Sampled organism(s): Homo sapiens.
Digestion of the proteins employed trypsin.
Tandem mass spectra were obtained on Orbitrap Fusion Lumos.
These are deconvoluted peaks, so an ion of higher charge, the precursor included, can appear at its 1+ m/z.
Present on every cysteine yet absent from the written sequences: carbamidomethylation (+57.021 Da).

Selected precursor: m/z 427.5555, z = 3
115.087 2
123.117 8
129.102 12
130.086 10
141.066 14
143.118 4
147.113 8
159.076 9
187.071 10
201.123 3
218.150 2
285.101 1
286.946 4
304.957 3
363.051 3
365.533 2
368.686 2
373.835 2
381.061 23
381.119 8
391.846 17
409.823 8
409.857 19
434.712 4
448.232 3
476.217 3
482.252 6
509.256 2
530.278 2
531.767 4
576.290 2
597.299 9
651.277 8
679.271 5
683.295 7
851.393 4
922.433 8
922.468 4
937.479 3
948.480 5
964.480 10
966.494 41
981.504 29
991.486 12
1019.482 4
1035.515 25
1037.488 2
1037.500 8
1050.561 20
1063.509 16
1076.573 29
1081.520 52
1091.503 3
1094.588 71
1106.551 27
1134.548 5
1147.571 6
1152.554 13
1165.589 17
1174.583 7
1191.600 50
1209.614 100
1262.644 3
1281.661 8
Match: no confident match